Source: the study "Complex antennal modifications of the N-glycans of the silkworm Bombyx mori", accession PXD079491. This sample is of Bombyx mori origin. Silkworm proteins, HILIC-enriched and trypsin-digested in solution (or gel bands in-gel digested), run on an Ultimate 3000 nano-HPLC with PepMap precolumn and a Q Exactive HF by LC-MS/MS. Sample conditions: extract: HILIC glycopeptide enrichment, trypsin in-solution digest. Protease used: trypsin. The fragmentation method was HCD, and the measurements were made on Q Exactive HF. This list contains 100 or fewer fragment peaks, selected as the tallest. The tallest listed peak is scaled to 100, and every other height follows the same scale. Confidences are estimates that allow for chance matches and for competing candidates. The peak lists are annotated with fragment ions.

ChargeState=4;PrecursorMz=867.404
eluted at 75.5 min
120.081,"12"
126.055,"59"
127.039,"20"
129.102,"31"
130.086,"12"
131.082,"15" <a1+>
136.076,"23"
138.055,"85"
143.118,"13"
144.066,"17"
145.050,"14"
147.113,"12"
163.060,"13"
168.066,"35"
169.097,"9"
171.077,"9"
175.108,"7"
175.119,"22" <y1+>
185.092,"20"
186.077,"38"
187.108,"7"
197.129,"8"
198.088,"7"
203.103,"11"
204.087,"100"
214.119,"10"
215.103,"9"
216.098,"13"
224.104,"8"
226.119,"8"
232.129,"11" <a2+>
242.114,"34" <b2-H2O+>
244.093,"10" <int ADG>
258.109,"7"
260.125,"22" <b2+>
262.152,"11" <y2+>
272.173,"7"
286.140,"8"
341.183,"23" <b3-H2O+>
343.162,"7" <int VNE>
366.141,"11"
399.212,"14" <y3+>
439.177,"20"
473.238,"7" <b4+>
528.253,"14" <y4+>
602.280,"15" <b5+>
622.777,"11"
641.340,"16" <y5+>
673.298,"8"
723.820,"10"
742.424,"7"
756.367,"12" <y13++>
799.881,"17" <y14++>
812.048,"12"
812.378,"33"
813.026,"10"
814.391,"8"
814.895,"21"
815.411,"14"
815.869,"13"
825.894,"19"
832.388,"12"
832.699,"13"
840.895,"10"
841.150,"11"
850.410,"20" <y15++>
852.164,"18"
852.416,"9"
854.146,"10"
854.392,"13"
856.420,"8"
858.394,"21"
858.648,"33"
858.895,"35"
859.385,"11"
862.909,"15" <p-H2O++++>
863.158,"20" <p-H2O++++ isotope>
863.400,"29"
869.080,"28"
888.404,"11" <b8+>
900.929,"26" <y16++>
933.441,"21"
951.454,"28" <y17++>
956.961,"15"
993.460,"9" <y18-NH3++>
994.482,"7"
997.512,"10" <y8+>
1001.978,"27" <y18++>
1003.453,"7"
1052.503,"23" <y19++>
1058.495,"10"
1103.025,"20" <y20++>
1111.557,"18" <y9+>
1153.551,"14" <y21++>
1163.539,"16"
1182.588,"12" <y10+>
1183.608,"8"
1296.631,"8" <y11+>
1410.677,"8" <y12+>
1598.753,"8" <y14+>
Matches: {"[+57.0215]-TTVNETNADGTTTTTTTTSTNNANENILEHSR": "70%"}
Observed mass: 3465.587 Da